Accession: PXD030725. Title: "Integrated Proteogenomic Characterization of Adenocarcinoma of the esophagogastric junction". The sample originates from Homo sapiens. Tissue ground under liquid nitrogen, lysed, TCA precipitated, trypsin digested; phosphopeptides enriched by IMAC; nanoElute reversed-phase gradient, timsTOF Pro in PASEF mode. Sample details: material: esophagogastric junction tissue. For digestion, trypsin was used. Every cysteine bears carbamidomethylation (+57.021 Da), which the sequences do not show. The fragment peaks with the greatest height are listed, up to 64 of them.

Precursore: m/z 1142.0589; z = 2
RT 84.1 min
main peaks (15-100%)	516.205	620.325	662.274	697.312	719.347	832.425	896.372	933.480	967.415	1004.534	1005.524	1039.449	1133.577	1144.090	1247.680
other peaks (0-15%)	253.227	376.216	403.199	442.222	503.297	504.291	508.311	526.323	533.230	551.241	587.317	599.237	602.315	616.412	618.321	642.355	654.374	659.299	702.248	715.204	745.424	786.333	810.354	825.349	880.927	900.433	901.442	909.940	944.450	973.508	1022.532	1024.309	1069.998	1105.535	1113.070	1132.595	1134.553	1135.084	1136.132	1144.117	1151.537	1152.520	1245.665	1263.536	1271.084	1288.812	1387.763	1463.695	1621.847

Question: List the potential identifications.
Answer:
- EEFQQYAAALQAGMEIGWLK [firm, 99%]

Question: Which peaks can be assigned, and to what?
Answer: 503.297: y4, 516.205: b4-H2O, 662.274: b5, 745.424: y6, 825.349: b6, 896.372: b7, 933.480: y8, 967.415: b8, 1004.534: y9, 1132.595: y10, 1151.537: b10, 1245.665: y11, 1387.763: y13, 1621.847: y15

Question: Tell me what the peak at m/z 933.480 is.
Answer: Identity of m/z 933.480: y8 - the last 8 residues (GMEIGWLK), charge 1+.